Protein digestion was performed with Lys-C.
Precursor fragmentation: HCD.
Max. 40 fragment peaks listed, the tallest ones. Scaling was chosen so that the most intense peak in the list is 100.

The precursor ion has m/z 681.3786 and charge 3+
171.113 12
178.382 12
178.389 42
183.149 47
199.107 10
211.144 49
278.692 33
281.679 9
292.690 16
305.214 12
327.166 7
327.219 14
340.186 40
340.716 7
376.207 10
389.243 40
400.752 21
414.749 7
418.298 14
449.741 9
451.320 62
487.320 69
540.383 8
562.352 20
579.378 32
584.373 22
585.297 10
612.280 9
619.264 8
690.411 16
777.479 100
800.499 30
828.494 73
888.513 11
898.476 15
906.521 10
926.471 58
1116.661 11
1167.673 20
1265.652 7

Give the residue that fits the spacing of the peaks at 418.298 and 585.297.
For a gap of 166.999, the match is serine (S) with phosphorylation, with residue mass 166.998.

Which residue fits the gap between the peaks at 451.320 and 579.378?
A gap of 128.058 fits glutamine (Q), residue mass 128.059.

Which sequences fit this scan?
{"(tmtpro)-LS(ph)PPFPLEPTQK(tmtpro)": 0.99}

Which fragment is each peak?
171.11 int. PT-CO, 183.15 int. PL-CO, 199.11 int. PT, 211.14 int. PL, 281.68 y2-NH3++, 305.21 intact tag, 327.17 int. PTQ, 340.19 int. PLE, 340.72 y3++, 389.24 y4++, 418.30 b1, 451.32 y1, 487.32 b2-H3PO4, 562.35 y2-NH3, 579.38 y2, 584.37 b3-H3PO4, 585.30 b2, 777.48 y4, 828.49 b5-H3PO4, 888.51 y5-H2O, 898.48 a5, 906.52 y5, 926.47 b5, 1116.66 y7, 1167.67 b8-H3PO4, 1265.65 b8